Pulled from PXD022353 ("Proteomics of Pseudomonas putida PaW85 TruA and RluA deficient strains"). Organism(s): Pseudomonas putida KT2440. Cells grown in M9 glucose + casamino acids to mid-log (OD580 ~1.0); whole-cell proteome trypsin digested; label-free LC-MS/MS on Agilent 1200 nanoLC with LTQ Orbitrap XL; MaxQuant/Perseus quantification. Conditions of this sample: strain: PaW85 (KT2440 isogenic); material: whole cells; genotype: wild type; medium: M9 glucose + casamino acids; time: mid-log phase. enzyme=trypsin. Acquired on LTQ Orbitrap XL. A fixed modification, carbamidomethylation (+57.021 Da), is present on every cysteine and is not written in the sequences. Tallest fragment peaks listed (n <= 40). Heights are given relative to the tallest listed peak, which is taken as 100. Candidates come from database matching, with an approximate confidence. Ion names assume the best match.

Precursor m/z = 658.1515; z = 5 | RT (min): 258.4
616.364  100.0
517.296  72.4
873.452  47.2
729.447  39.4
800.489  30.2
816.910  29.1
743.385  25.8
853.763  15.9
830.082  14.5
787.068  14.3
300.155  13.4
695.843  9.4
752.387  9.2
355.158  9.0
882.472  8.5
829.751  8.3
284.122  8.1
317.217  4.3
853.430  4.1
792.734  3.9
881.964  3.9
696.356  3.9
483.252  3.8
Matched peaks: 317.217 is y3 +VAK, 517.296 is y5 +AE, 616.364 is y6 +V, 729.447 is y7 +L, 800.489 is y8 +A, 695.843 is b12 2+, 752.387 is b13 2+ +L, 816.910 is b14 2+ +E, 873.452 is b15 2+ +L, 743.385 is b20 3+, 787.068 is b21 3+ +M, 829.751 is b22 3+ +Q, 853.430 is b23 3+ +A, 284.122 is int PEG, 300.155 is int EGL, 355.158 is int PDAA, 830.082 is b22 3+ M+1
Candidates:
* CRPEGLEGLLHQLELKPDAAMQALVAEVAK (90%)
PTMs: only the fixed ones
Chemical formula: C143H240N40O44S2
Monoisotopic mass: 3285.7214 Da
Explained intensity: 92%
Bonds covered: 11 of 29
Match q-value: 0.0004
From protein: Glycosyl transferase, group 2 family protein (PP_1792, Q88LY4)
Protein positions: 216-245
Order taken from the database: C1-Q12, K16-A20, A26-E27, V28-K30